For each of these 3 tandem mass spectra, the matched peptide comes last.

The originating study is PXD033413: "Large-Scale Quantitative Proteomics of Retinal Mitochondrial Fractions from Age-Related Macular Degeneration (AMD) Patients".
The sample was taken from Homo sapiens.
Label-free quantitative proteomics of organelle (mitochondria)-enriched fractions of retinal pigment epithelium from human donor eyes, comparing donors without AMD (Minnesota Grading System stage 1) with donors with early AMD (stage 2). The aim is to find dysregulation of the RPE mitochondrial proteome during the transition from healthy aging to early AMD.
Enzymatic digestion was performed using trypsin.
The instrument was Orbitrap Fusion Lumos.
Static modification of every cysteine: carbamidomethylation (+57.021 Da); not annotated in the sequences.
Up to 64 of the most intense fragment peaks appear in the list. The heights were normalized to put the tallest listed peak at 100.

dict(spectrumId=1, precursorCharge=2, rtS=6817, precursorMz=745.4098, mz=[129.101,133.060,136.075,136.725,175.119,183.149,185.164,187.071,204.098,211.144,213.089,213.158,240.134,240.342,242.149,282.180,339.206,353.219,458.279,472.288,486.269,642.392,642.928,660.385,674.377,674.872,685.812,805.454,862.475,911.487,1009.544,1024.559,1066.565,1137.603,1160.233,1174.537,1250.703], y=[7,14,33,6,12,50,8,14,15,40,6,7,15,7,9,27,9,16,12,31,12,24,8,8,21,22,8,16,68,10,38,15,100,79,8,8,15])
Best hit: AAPLAGFGYGLPISR (confidence 99%)
Ions assigned:
imm Y: 136.08
y1: 175.12
int(PL-CO): 183.15
int(PL): 211.14
b3: 240.13
int(LAG): 242.15
int(APL): 282.18
b4: 353.22
y4: 472.29
int(PLAGF): 486.27
y6: 642.39
y13++: 674.38
y13++ M+1: 674.87
y7: 805.45
y8: 862.48
y9: 1009.54
y10: 1066.57
y11: 1137.60

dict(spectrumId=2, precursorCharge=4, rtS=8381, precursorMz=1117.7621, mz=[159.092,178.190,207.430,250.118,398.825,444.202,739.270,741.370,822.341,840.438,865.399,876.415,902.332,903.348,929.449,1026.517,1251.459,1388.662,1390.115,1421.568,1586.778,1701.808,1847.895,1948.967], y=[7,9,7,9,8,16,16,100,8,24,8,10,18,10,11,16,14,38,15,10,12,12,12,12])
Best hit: NYM[Oxidation]DAQYYGEIGIGTPPQCFTVVFDTGSSNLWVPSIHCK (confidence 90%)
Ions assigned:
imm W: 159.09
a2: 250.12
y3: 444.20
b6: 739.27
y6: 741.37
y7: 840.44
b7: 902.33
y8: 1026.52
b10: 1251.46
y24++: 1388.66
b12: 1421.57

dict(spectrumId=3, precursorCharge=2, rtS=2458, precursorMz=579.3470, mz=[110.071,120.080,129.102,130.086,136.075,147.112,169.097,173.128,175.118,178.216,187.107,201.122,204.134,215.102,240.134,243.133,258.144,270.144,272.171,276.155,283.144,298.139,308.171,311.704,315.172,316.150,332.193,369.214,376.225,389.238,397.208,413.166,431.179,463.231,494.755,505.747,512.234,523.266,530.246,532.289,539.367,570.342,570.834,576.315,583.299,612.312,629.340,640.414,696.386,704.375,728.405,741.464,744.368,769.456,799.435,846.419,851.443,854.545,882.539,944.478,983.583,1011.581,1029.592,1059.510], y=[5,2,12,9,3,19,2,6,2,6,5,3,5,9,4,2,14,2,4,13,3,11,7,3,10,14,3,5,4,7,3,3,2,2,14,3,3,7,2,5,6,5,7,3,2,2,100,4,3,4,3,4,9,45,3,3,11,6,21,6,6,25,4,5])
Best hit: RLIGVTEIEK (confidence 99%)
Ions assigned:
y1-H2O: 129.10
y1-NH3: 130.09
y1: 147.11
y2-H2O: 258.14
y2: 276.16
b6-H2O++: 311.70
b7-H2O++: 376.23
y3: 389.24
b5: 539.37
prec-H2O++: 570.34
prec-NH3++: 570.83
b6: 640.41
a7: 741.46
b7: 769.46
a8: 854.55
b8: 882.54
y9-H2O: 983.58
b9: 1011.58